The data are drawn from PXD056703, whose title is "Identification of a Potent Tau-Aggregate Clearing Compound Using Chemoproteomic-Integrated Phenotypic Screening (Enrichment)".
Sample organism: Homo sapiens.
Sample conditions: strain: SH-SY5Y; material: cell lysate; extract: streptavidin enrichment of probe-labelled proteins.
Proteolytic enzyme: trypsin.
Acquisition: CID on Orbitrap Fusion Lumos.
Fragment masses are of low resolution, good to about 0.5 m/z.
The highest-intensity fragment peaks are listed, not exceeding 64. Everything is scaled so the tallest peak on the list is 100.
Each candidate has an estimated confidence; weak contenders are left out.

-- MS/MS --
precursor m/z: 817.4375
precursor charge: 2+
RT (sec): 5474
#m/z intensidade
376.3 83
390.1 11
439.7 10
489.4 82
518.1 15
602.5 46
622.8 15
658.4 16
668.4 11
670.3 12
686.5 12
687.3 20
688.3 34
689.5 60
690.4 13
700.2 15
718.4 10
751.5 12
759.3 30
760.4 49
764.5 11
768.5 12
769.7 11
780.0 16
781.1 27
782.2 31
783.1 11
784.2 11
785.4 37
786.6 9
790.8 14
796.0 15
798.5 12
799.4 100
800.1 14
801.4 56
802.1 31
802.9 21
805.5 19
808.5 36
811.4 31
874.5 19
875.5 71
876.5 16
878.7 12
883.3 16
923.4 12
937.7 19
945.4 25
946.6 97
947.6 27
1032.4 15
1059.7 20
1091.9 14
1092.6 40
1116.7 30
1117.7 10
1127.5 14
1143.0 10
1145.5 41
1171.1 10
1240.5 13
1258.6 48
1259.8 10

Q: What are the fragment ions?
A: [(376.3, "y1"), (489.4, "y2"), (602.5, "y3"), (689.5, "y4"), (760.4, "y5"), (875.5, "y6"), (946.6, "y7"), (1059.7, "y8"), (1116.7, "y9"), (390.1, "b3"), (518.1, "b4"), (688.3, "b6"), (759.3, "b7"), (874.5, "b8"), (945.4, "b9"), (1032.4, "b10"), (1145.5, "b11"), (1258.6, "b12"), (670.3, "b6-H2O"), (1127.5, "b11-H2O"), (1240.5, "b12-H2O"), (808.5, "precursor-H2O++"), (690.4, "y4 13C"), (876.5, "y6 13C"), (947.6, "y7 13C"), (1117.7, "y9 13C")]

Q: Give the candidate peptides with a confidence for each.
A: MEEQGLADASLLK(tmt)
Conf.: 99%

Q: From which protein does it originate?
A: Ataxin-10 (ATXN10, Q9UBB4), residues 439 to 451.

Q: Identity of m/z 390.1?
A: m/z 390.1, ion b3, the first 3 residues (MEE), charge 1+.

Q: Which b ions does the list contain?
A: b3, b4, b6, b7, b8, b9, b10, b11 and b12.